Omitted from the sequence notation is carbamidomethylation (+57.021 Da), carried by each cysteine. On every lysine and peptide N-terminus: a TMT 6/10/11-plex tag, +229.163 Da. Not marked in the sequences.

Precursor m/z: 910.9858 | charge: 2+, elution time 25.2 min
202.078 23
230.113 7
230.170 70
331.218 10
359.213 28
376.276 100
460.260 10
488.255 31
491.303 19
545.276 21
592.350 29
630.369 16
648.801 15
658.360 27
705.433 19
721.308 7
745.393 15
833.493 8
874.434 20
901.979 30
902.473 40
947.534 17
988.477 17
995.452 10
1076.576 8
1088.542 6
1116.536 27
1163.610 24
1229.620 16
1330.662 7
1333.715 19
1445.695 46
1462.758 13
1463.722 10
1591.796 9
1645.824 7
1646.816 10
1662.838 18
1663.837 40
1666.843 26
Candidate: EEGLSENQLTDK
Reliability: 0.99
Other candidates: nothing close
Intensity explained: 79%
Backbone bonds with an ion: 11 of 11
Observed mass: 1819.957 Da
Assignments: y1 +K = 376.276 | y2 +D = 491.303 | y3 +T = 592.350 | y4 +L = 705.433 | y5 +Q = 833.493 | y6 +N = 947.534 | y7 +E = 1076.576 | y8 +S = 1163.610 | y10 +GL = 1333.715 | y11 +E = 1462.758 | b1 +E = 359.213 | b2 +E = 488.255 | b3 +G = 545.276 | b4 +L = 658.360 | b5 +S = 745.393 | b6 +E = 874.434 | b7 +N = 988.477 | b8 +Q = 1116.536 | b9 +L = 1229.620 | b10 +T = 1330.662 | b11 +D = 1445.695 | a1 = 331.218 | a2 = 460.260 | a4 = 630.369 | a8 = 1088.542 | p-H2O^2 = 901.979 | p-NH3^2 = 902.473 | whole tag = 230.170

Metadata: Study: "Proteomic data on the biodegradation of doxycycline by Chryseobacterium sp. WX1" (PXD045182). The sample comes from Chryseobacterium sp. P567. The sample: strain: WX1; material: cells; time: 24 h; medium: doxycycline degradation medium. The proteins underwent trypsin digestion. Fragment spectra were generated by HCD and measured on Orbitrap Exploris 480.